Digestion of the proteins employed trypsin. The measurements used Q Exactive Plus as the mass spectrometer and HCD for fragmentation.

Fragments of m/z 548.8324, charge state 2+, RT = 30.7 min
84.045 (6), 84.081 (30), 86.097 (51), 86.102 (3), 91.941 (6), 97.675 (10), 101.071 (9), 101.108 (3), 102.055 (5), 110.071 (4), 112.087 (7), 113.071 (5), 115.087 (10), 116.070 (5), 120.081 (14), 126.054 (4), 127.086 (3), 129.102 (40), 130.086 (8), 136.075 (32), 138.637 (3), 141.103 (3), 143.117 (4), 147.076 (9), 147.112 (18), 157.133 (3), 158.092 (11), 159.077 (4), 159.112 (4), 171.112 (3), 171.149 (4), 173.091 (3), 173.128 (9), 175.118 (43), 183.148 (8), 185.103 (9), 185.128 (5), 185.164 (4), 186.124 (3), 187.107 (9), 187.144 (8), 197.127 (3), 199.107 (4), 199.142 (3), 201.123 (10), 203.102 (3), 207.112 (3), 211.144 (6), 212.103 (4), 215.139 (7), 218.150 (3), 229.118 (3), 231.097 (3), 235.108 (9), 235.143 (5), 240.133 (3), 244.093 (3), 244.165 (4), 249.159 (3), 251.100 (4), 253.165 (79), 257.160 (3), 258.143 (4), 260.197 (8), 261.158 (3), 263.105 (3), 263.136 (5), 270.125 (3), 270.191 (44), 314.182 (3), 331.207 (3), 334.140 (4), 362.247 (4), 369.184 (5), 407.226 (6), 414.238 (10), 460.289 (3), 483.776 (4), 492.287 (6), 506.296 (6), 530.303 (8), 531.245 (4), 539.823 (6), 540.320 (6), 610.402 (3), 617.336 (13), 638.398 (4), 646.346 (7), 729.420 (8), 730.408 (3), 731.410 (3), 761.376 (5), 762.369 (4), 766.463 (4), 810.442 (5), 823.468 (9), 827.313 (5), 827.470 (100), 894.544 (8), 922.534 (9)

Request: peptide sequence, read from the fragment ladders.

At charge 2+, a precursor m/z of 548.8324 gives a neutral mass of 1095.650 Da.

From the C-terminus, the y series, with water plus one proton (19.018) as its origin:
y1 175.118: +156.100 = R
y 331.207: +156.089 = a gap consistent with R, or G + V
y 530.303: +199.096 = a gap consistent with A + Q
y 617.336: +87.033 = S
y 730.408: +113.072 = L/I
y 827.470: +97.062 = P
From the last y ion to the intact peptide (MH+): 269.19 = a gap consistent with L/I + R

b series | from N-terminus | start H+ (1.007):
b2 270.191: +269.184 = a gap consistent with L/I + R
b 638.398: +368.207 = an unassigned stretch
b 766.463: +128.065 = Q
b 823.468: +57.005 = G
b 922.534: +99.066 = V
The whole peptide (MH+ - H2O) lies 156.11 above the last b ion, matching R

Joining the ladders at b 638.398 and y 530.303: 71.04 = A

Together the steps give <269.184>PLSAQGVR, with each open stretch written as its mass. L = Leu or Ile.

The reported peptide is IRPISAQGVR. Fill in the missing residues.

The gap of 269.184 is IR, calculated 269.185.
Peptide mass: 1095.651 Da (calculated).

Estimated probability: 0.99
Peak identities: 84.045 imm Q-NH3, 86.097 imm L/I, 101.071 imm Q, 112.087 imm R-NH3, 158.092 y1-NH3, 159.077 int. SA, 173.128 int. IS-CO, 175.118 y1, 183.148 int. PI-CO, 201.123 int. IS, 211.144 int. PI, 253.165 b2-NH3, 257.160 y2-NH3, 270.191 b2, 314.182 y3-NH3, 331.207 y3, 414.238 y8++, 483.776 y9-NH3++, 492.287 y9++, 530.303 y5, 539.823 p-H2O++, 540.320 p-NH3++, 610.402 a6, 617.336 y6, 638.398 b6, 730.408 y7, 766.463 b7, 810.442 y8-NH3, 823.468 b8, 827.470 y8, 894.544 a9, 922.534 b9